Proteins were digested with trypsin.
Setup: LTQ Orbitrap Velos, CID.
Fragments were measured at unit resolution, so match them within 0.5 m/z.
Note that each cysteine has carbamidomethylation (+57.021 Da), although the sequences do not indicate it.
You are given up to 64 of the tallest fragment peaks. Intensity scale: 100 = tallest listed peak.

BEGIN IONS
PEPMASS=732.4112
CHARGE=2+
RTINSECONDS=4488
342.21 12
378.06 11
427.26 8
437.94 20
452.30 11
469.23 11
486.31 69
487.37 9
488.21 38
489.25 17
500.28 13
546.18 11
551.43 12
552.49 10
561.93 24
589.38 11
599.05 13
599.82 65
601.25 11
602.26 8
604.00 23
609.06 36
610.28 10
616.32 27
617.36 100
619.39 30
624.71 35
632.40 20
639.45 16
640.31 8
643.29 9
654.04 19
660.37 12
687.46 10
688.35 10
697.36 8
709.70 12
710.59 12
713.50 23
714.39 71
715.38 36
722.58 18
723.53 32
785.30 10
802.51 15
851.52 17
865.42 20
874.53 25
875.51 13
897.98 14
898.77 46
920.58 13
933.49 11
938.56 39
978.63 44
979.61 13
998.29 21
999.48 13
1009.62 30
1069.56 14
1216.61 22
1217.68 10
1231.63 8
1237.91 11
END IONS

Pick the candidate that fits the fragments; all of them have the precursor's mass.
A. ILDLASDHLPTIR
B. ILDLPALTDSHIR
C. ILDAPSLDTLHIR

A fits best. Matched fragment ions of the b and y series: 11 for A, 6 for B and 7 for C.

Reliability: fairly confident, 95%
Peak annotations: {"b3": 342.21, "a4": 427.26, "y4": 486.31, "y4 13C": 487.37, "y10²⁺": 561.93, "y11²⁺": 619.39, "precursor-H2O²⁺": 723.53, "y7": 851.52, "b8": 865.42, "y8-H2O": 920.58, "y8": 938.56, "b9": 978.63, "b9 13C": 979.61, "y9": 1009.62}